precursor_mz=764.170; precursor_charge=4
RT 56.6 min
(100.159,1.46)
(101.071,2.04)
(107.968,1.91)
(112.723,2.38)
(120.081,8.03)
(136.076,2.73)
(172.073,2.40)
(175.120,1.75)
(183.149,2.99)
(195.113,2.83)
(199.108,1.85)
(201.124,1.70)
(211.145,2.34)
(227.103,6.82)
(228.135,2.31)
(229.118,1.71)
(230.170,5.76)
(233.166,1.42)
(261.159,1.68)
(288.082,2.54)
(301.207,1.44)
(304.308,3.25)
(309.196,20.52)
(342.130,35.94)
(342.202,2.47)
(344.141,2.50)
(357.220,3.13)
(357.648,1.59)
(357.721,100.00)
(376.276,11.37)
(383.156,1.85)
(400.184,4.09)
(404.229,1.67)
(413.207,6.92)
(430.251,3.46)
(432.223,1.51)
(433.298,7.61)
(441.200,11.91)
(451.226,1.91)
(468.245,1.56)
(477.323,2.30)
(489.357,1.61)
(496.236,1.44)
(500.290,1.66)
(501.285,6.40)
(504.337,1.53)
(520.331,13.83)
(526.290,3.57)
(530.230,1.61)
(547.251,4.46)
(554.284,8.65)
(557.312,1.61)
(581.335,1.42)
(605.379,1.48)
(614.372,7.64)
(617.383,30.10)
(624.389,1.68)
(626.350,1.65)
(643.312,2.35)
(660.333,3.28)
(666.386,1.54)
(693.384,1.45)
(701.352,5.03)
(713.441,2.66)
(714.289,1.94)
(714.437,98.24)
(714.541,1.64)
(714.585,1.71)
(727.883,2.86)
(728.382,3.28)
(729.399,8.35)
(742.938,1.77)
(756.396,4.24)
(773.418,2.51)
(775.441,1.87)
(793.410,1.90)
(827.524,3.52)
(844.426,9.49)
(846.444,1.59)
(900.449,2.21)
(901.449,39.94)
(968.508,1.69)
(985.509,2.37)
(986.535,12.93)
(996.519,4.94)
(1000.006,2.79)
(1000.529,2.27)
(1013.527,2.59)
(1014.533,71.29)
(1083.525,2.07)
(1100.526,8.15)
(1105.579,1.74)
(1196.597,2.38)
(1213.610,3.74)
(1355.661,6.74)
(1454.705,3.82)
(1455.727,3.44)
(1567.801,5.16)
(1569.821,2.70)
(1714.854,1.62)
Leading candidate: (+229.16)-AEALDDGLPEDVLFGNLDLLPPSGK(+229.16)
Confidence in the match: 99%
Runners-up: none
Calculated mass: 3052.6374 Da | Bonds covered: 16 of 24 | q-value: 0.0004 | Observed mass: 3052.651 Da
Peaks accounted for:
357.72 → y5^2
714.44 → y5
1014.53 → b8
901.45 → b7
342.13 → int PED
617.38 → y4
309.20 → y4^2
520.33 → y3
986.54 → a8
441.20 → int PEDV
376.28 → y1
844.43 → b6
554.28 → int PEDVL
729.40 → b5
120.08 → imm F
614.37 → b4
433.30 → y2
227.10 → int PE
1355.66 → b11
501.29 → b3
230.17 → tag ion
1567.80 → b13
701.35 → int PEDVLF
996.52 → b8-H2O
400.18 → int GNLD
827.52 → y6
430.25 → b2
183.15 → int LP-CO
195.11 → int PP
288.08 → int DDG
342.20 → int LDL
172.07 → int GN
211.15 → int LP
228.14 → int NL
199.11 → int PE-CO
229.12 → int LD
201.12 → int LD-CO
261.16 → int LF
432.22 → int LFGN
301.21 → b1
233.17 → int LF-CO

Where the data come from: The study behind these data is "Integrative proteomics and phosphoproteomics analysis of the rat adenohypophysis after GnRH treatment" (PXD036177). Sample origin: Rattus norvegicus. The sample: material: adenohypophysis; multiplexed conditions: negative control and GnRH (gonadorelin) treated. Proteins were subjected to digestion with trypsin. MS/MS on Q Exactive HF, fragmentation by HCD.